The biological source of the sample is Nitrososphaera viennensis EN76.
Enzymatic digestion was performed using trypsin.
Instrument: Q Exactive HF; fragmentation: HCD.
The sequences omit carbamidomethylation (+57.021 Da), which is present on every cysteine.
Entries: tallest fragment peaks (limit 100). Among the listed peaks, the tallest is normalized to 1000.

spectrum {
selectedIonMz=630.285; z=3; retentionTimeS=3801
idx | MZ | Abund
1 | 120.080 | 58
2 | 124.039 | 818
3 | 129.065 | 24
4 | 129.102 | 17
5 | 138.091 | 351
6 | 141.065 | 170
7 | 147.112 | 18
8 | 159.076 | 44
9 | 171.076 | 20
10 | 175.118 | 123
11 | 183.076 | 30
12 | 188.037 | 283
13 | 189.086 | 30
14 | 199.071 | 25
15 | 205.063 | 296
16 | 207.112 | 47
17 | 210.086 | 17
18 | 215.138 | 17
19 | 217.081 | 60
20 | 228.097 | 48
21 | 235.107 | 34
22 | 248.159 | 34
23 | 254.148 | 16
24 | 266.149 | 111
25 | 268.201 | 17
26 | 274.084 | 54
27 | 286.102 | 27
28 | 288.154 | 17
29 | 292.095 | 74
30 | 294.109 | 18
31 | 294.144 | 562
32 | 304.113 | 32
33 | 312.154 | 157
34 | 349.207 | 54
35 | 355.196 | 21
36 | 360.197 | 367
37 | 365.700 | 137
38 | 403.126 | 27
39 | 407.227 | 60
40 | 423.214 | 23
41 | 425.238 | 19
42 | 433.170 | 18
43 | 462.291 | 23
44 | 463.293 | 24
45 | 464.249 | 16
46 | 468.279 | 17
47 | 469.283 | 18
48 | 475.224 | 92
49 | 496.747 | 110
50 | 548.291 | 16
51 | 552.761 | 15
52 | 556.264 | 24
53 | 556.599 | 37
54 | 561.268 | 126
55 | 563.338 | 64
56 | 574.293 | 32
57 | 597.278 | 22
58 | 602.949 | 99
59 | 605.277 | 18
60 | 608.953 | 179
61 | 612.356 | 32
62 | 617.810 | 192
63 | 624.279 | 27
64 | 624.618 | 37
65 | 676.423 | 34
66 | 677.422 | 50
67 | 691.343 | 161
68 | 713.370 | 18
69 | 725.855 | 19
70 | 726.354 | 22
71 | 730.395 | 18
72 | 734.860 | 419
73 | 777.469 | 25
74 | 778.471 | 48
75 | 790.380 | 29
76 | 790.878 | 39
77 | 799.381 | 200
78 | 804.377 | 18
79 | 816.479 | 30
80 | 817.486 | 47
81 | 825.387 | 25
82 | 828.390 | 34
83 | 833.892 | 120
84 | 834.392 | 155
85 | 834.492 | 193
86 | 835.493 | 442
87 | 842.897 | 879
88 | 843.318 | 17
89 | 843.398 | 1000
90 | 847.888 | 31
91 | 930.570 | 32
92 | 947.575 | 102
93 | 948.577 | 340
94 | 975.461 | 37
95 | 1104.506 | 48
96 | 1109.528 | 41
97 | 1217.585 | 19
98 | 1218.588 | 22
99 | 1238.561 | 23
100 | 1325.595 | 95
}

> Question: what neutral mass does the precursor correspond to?
With 1.00728 as the proton mass, (m/z − 1.00728) × 3 = 1887.833 Da.

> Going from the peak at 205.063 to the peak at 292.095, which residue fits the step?
The spacing comes out at 87.032. That corresponds to serine (S), residue mass 87.032.

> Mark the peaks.
175.118 (y1 +R) | 360.197 (y3 +GQ) | 475.224 (y4 +N[Deamidated]) | 574.293 (y5 +V) | 730.395 (y6 +R) | 365.700 (y6^2) | 423.214 (y7^2 +D) | 496.747 (y8^2 +F) | 561.268 (y9^2 +E) | 617.810 (y10^2 +L) | 691.343 (y11^2 +F) | 734.860 (y12^2 +S) | 799.381 (y13^2 +E) | 842.897 (y14^2 +S) | 205.063 (b2 +GM[Oxidation]) | 292.095 (b3 +S) | 713.370 (y6-NH3) | 828.390 (y7-NH3) | 975.461 (y8-NH3) | 1104.506 (y9-NH3) | 1217.585 (y10-NH3) | 725.855 (y12-H2O^2) | 726.354 (y12-NH3^2) | 790.380 (y13-H2O^2) | 833.892 (y14-H2O^2) | 141.065 (b2-CH4SO) | 228.097 (b3-CH4SO) | 274.084 (b3-H2O) | 403.126 (b4-H2O) | 608.953 (precursor-CH4SO^3) | 624.279 (precursor-H2O^3) | 286.102 (int(SES-H2O)) | 304.113 (int(SES)) | 120.080 (imm. F) | 624.618 (precursor-H2O^3+i) | 790.878 (y13-H2O^2+i) | 834.392 (y14-H2O^2+i) | 843.398 (y14^2+i) | 1218.588 (y10-NH3+i)

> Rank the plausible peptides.
GM[Oxidation]SESFLEFDRVN[Deamidated]GQR - very strong

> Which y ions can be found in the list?
y1, y3, y4, y5, y6, y7, y8, y9, y10, y11, y12, y13 and y14.

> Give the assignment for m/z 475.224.
You are looking at y4 at m/z 475.224, which corresponds to the last 4 residues (NGQR), charge 1+.

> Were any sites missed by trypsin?
1 (after R11).

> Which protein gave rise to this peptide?
histidine kinase (NVIE_026350, A0A060HK76), residues 156 to 171.